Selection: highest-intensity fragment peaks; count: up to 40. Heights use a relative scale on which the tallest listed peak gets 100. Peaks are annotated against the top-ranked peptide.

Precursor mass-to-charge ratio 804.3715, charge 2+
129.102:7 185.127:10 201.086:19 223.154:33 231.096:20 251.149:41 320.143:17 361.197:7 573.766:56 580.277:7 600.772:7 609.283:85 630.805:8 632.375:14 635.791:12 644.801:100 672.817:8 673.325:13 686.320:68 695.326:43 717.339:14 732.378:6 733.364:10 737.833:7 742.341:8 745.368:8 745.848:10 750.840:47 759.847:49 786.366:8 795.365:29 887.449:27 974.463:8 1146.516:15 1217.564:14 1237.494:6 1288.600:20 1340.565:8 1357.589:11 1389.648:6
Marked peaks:
320.14  y3 +TEA
1357.59  y14
251.15  b2 +HI
580.28  b5 +QSN
717.34  b6 +H
887.45  b8 +GL
1146.52  b11 +SGD
573.77  b11²⁺
1217.56  b12 +A
609.28  b12²⁺
1288.60  b13 +A
644.80  b13²⁺
1389.65  b14 +T
695.33  b14²⁺
759.85  b15²⁺ +E
201.09  y2-H2O
1340.57  y14-NH3
361.20  b3-H2O
600.77  b12-NH3²⁺
635.79  b13-H2O²⁺
686.32  b14-H2O²⁺
750.84  b15-H2O²⁺
223.15  a2
795.37  precursor-H2O²⁺
231.10  int. TE
Best candidate: HIQSNHGLSGDAATEA (very strong, 99%)
Molecular formula: C65H102N22O26
Calculated monoisotopic mass: 1606.7336 Da
Precursor error: -3.2 ppm
Bonds covered: 9 of 15
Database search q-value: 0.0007

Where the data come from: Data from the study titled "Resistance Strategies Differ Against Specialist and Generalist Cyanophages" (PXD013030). Digestion enzyme: trypsin. Acquisition details: instrument Q Exactive, fragmentation HCD.